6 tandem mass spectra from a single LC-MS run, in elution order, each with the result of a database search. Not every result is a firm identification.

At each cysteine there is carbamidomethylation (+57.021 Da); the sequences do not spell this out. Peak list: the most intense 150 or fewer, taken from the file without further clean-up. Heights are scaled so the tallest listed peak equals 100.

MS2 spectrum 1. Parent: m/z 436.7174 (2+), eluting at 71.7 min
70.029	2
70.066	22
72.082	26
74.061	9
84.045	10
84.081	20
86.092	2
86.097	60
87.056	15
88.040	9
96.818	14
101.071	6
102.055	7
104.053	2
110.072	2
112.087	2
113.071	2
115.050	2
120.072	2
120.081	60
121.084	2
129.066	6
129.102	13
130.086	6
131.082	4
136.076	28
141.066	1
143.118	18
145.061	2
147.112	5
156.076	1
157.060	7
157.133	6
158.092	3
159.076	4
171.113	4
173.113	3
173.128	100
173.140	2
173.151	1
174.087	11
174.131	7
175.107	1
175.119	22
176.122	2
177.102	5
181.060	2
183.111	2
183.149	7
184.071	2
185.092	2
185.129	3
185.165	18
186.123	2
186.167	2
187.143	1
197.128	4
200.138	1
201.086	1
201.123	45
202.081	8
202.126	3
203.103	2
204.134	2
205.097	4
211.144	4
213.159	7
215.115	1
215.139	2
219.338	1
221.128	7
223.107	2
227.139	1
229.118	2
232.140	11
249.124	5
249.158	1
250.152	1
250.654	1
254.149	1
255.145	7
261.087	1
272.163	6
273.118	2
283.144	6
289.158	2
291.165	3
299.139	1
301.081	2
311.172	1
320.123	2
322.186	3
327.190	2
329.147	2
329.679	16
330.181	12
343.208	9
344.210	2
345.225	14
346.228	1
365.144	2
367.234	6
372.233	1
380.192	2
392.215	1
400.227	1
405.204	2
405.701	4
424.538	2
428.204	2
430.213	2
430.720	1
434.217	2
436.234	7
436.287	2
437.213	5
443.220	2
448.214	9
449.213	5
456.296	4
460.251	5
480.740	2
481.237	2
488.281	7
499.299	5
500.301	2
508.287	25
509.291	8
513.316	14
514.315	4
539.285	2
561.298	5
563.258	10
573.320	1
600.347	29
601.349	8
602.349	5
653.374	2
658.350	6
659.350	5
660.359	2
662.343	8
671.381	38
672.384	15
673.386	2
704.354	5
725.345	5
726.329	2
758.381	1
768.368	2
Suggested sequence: NSYYLGR
P(correct): 60%
Close rivals: nothing close
Peak annotations: 86.097 -> immonium L/I; 136.076 -> immonium Y; 508.287 -> y4; 175.119 -> y1; 87.056 -> a1; 345.225 -> y3; 174.087 -> a2; 232.140 -> y2; 509.291 -> y4 isotope; 202.081 -> b2; 158.092 -> y1-NH3; 112.087 -> immonium R-NH3; 428.204 -> precursor-NH3++; 184.071 -> b2-H2O; 365.144 -> b3; 176.122 -> y1 isotope; 758.381 -> y6; 346.228 -> y3 isotope; 215.115 -> y2-NH3

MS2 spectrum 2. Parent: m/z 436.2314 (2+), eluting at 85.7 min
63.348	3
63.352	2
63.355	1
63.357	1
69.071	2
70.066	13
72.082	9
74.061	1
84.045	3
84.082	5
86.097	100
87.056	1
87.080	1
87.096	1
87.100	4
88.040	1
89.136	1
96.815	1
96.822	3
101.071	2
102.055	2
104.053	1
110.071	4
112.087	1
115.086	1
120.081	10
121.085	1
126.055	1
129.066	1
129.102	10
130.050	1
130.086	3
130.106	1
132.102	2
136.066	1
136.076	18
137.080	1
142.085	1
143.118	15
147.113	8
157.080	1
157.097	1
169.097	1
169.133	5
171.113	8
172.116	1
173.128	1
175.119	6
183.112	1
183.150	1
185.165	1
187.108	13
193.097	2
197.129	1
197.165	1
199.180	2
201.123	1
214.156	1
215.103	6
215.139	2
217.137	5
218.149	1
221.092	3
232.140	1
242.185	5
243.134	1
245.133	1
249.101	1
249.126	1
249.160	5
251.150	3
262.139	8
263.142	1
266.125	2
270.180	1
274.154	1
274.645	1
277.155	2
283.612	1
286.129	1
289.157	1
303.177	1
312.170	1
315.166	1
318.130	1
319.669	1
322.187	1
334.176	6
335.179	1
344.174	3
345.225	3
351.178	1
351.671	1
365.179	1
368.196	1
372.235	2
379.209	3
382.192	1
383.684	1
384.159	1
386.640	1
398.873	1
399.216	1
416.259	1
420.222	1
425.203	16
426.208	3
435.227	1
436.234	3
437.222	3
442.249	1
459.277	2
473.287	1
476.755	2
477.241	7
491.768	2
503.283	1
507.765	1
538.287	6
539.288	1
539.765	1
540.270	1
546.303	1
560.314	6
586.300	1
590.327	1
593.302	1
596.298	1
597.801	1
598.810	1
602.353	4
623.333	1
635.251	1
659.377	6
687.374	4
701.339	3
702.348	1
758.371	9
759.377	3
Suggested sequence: LGYIYDK
P(correct): 99%
Close rivals: nothing close
Peak annotations: 86.097 -> immonium L/I; 136.076 -> immonium Y; 425.203 -> y3; 143.118 -> a2; 129.102 -> y1-H2O; 758.371 -> y6; 171.113 -> b2; 147.113 -> y1; 262.139 -> y2; 538.287 -> y4; 334.176 -> b3; 84.082 -> immonium K-NH3; 249.160 -> int YI-CO; 759.377 -> y6 isotope; 426.208 -> y3 isotope; 221.092 -> int GY; 436.234 -> precursor++; 130.086 -> y1-NH3; 277.155 -> int YI; 193.097 -> int GY-CO; 351.178 -> y5++; 335.179 -> b3 isotope; 539.288 -> y4 isotope; 137.080 -> immonium Y isotope; 130.106 -> y1-H2O isotope; 263.142 -> y2 isotope; 172.116 -> b2 isotope; 88.040 -> immonium D

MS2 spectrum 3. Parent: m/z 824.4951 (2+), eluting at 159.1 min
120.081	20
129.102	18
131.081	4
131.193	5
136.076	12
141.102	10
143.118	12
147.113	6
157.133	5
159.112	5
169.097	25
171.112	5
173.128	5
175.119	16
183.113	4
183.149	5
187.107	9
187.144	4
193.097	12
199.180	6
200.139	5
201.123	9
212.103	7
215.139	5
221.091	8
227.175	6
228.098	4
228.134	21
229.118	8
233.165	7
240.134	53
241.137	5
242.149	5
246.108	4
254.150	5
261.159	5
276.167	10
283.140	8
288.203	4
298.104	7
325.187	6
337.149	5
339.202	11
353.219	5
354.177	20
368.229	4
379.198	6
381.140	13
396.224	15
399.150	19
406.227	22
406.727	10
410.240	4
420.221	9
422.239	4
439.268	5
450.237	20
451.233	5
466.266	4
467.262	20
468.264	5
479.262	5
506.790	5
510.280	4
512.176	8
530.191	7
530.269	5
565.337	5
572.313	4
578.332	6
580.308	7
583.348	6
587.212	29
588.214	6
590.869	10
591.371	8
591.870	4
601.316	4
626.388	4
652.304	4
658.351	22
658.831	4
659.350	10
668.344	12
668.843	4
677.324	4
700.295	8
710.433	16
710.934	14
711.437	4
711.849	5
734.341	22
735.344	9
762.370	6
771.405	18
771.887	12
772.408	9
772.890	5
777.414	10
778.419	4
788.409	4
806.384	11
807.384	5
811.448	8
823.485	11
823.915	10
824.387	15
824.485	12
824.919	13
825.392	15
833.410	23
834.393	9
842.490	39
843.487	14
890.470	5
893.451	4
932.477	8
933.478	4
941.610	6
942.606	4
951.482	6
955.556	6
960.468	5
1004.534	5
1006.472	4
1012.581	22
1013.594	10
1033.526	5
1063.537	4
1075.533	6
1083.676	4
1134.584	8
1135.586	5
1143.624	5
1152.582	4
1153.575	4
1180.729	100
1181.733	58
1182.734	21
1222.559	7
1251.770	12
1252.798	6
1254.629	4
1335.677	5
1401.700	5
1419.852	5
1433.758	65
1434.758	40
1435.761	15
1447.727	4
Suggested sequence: INPAAPAAVPITAITVK with an M+1 precursor
P(correct): 75%
Close rivals: nothing close
Peak annotations: 1180.729 -> y12; 1181.733 -> y12 isotope; 240.134 -> int PAA; 228.134 -> b2; 1182.734 -> y12 2nd isotope; 450.237 -> b5-NH3; 467.262 -> b5; 354.177 -> int NPAA; 129.102 -> y1-H2O; 710.433 -> y15++; 396.224 -> b4; 710.934 -> y15++ isotope; 1251.770 -> y13; 339.202 -> int PAAV; 590.869 -> y12++; 591.371 -> y12++ isotope; 283.140 -> int NPA; 325.187 -> b3; 941.610 -> y9; 379.198 -> b4-NH3; 147.113 -> y1; 439.268 -> a5; 468.264 -> b5 isotope; 479.262 -> int PAAPAA; 200.139 -> a2; 242.149 -> int AAV; 241.137 -> int PAA isotope; 1419.852 -> y15; 591.870 -> y12++ 2nd isotope; 1083.676 -> y11; 942.606 -> y9 isotope; 368.229 -> a4; 711.437 -> y15++ 2nd isotope; 626.388 -> y13++

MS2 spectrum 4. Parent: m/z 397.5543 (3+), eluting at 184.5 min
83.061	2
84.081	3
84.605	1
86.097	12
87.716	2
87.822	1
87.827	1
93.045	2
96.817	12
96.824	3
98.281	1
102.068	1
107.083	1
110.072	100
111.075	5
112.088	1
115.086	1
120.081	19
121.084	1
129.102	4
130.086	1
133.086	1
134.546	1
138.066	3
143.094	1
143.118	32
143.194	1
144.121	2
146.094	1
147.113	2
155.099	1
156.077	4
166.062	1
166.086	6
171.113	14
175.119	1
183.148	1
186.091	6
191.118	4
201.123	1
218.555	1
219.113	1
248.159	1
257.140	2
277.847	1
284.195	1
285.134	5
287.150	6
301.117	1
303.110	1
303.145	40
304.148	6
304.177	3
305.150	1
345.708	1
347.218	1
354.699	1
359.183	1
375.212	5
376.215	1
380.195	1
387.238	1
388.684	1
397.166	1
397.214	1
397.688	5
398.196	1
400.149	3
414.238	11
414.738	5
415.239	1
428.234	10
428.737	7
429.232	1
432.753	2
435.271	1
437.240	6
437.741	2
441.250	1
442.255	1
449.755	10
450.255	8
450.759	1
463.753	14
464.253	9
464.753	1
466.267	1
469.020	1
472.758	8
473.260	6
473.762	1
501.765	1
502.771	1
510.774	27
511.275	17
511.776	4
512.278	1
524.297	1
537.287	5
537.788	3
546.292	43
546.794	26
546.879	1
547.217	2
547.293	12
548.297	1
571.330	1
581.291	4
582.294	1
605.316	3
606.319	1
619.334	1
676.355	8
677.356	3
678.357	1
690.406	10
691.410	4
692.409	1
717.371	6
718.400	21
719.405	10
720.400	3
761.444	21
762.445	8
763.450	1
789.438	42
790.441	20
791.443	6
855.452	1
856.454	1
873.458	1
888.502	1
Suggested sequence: VAFRPFGIHF
P(correct): 99%
Close rivals: nothing close
Peak annotations: 110.072 -> immonium H; 546.292 -> y9++; 303.145 -> y2; 143.118 -> a2; 510.774 -> y8++; 546.794 -> y9++ isotope; 718.400 -> b6; 120.081 -> immonium F; 511.275 -> y8++ isotope; 171.113 -> b2; 86.097 -> immonium L/I; 547.293 -> y9++ 2nd isotope; 690.406 -> a6; 719.405 -> b6 isotope; 717.371 -> y6; 304.148 -> y2 isotope; 437.240 -> y7++; 166.086 -> y1; 111.075 -> immonium H isotope; 285.134 -> y2-H2O; 375.212 -> int AFR; 691.410 -> a6 isotope; 511.776 -> y8++ 2nd isotope; 191.118 -> int AF-CO; 304.177 -> int FR; 437.741 -> y7++ isotope; 144.121 -> a2 isotope; 512.278 -> y8++ 3rd isotope; 888.502 -> b8; 305.150 -> y2 2nd isotope; 219.113 -> int AF; 376.215 -> int AFR isotope; 571.330 -> b5; 121.084 -> immonium F isotope; 548.297 -> int FRPF; 692.409 -> a6 2nd isotope; 112.088 -> immonium R-NH3

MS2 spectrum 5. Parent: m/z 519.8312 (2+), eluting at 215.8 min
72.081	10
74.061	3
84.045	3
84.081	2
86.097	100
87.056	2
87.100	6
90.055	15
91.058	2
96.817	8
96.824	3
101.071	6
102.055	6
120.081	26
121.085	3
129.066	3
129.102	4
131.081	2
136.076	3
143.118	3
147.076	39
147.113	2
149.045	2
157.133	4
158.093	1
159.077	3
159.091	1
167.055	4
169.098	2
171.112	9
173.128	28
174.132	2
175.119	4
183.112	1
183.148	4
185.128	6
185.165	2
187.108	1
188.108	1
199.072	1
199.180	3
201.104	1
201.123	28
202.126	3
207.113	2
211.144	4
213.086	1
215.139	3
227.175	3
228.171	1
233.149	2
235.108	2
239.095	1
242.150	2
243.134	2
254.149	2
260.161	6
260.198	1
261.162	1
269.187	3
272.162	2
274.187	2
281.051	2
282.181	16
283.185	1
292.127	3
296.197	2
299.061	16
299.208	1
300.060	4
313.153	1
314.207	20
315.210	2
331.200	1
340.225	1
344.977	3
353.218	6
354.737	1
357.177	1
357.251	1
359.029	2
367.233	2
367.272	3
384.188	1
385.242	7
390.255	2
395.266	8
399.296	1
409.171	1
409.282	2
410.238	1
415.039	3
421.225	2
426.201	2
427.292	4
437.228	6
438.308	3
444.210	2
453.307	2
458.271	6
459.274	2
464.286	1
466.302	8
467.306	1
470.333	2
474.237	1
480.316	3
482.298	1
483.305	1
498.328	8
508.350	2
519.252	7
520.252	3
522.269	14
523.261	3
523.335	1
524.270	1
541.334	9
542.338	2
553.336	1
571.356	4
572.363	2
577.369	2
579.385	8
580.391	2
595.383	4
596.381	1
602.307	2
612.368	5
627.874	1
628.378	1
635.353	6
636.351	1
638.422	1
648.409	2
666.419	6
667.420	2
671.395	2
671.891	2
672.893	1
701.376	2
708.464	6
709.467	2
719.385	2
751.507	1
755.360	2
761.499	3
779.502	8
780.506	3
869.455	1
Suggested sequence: SLLIAPLALGA
P(correct): 99%
Close rivals: nothing close
Peak annotations: 86.097 -> immonium L/I; 147.076 -> y2; 173.128 -> a2; 201.123 -> b2; 314.207 -> b3; 282.181 -> int IAP; 90.055 -> y1; 171.112 -> int LG; 541.334 -> y6; 498.328 -> b5; 779.502 -> b8; 395.266 -> int LIAP; 185.128 -> int IA; 87.100 -> immonium L/I isotope; 260.161 -> y3; 708.464 -> b7; 353.218 -> int APLA; 612.368 -> y7; 427.292 -> b4; 183.148 -> int PL-CO; 595.383 -> b6; 157.133 -> int IA-CO; 211.144 -> int PL; 480.316 -> b5-H2O; 202.126 -> b2 isotope; 129.066 -> y2-H2O; 199.180 -> int LL-CO; 227.175 -> int LL; 143.118 -> int LG-CO; 780.506 -> b8 isotope; 761.499 -> b8-H2O; 242.150 -> y3-H2O; 542.338 -> y6 isotope; 174.132 -> a2 isotope; 577.369 -> b6-H2O; 409.282 -> b4-H2O; 315.210 -> b3 isotope; 169.098 -> int AP; 296.197 -> b3-H2O; 91.058 -> y1 isotope; 470.333 -> a5; 709.467 -> b7 isotope; 331.200 -> y4; 751.507 -> a8; 283.185 -> int IAP isotope; 261.162 -> y3 isotope; 399.296 -> a4; 183.112 -> b2-H2O; 596.381 -> b6 isotope

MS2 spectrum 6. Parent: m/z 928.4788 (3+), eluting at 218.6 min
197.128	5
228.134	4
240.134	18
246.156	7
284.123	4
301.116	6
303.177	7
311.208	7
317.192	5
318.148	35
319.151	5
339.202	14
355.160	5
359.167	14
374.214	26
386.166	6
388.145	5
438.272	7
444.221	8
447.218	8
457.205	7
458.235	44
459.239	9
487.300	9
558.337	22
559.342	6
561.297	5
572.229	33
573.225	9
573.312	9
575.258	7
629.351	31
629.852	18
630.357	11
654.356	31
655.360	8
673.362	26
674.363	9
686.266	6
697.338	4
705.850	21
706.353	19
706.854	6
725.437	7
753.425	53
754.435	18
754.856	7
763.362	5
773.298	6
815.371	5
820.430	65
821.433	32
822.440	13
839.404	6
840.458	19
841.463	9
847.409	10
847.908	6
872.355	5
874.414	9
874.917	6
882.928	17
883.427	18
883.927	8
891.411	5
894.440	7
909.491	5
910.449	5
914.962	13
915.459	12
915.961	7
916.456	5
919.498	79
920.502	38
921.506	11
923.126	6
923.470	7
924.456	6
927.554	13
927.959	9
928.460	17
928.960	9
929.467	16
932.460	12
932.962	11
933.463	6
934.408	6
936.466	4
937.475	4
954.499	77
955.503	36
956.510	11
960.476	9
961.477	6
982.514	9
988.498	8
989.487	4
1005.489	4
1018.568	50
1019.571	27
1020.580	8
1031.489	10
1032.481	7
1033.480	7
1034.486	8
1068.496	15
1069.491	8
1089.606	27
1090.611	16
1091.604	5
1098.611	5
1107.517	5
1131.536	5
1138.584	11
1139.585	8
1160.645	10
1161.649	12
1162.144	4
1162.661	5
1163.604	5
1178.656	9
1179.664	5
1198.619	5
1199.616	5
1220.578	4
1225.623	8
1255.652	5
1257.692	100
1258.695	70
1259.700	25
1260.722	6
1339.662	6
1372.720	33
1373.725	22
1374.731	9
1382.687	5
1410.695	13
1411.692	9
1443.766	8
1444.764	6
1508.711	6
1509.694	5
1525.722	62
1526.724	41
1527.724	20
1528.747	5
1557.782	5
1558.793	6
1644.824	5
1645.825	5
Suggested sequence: RSDVPVVSNPSSNADPAAVVFDAIGAAR with an M+1 precursor
P(correct): 99%
Close rivals: nothing close
Peak annotations: 1257.692 -> y13; 919.498 -> y9; 954.499 -> b9; 1258.695 -> y13 isotope; 820.430 -> y8; 1525.722 -> b15; 753.425 -> b7; 1018.568 -> y10; 458.235 -> b4; 1526.724 -> b15 isotope; 920.502 -> y9 isotope; 955.503 -> b9 isotope; 1372.720 -> y14; 572.229 -> int PSSNAD; 821.433 -> y8 isotope; 654.356 -> b6; 629.351 -> y13++; 1019.571 -> y10 isotope; 1089.606 -> y11; 374.214 -> y4; 673.362 -> y7; 1259.700 -> y13 2nd isotope; 1373.725 -> y14 isotope; 558.337 -> y6; 705.850 -> b14++; 1527.724 -> b15 2nd isotope; 706.353 -> b14++ isotope; 840.458 -> b8; 629.852 -> y13++ isotope; 754.435 -> b7 isotope; 240.134 -> int PAA; 883.427 -> b18++ isotope; 882.928 -> b18++; 1090.611 -> y11 isotope; 339.202 -> int PAAV; 359.167 -> b3; 914.962 -> y19++; 822.440 -> y8 2nd isotope; 1410.695 -> b14; 915.459 -> y19++ isotope; 932.460 -> b19++; 1161.649 -> y12 isotope; 630.357 -> y13++ 2nd isotope; 932.962 -> b19++ isotope; 1138.584 -> b11; 956.510 -> b9 2nd isotope; 921.506 -> y9 2nd isotope; 847.409 -> b17++; 1160.645 -> y12; 1374.731 -> y14 2nd isotope; 874.414 -> b18-NH3++; 1411.692 -> b14 isotope; 674.363 -> y7 isotope; 487.300 -> y5; 841.463 -> b8 isotope; 459.239 -> b4 isotope; 1225.623 -> b12; 655.360 -> b6 isotope; 883.927 -> b18++ 2nd isotope; 1443.766 -> y15; 1139.585 -> b11 isotope; 1020.580 -> y10 2nd isotope; 915.961 -> y19++ 2nd isotope; 457.205 -> int PSSNA; 246.156 -> y2; 754.856 -> b15-NH3++; 438.272 -> int PAAVV; 301.116 -> int NAD; 933.463 -> b19++ 2nd isotope; 706.854 -> b14++ 2nd isotope; 847.908 -> b17++ isotope; 1444.764 -> y15 isotope; 559.342 -> y6 isotope; 874.917 -> b18-NH3++ isotope; 1339.662 -> b13; 386.166 -> int SNPS; 1644.824 -> y17; 317.192 -> y3; 763.362 -> b15++; 355.160 -> int ADPA; 388.145 -> int SNAD; 197.128 -> int VP; 1645.825 -> y17 isotope; 1162.661 -> y12 2nd isotope; 916.456 -> y19++ 3rd isotope; 697.338 -> b14-NH3++; 284.123 -> int ADP

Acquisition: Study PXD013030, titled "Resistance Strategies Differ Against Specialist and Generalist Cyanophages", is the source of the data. Sample details: organism: Synechococcus; treatment: uninfected. Digestion: trypsin. How were the spectra acquired? On Q Exactive, using HCD.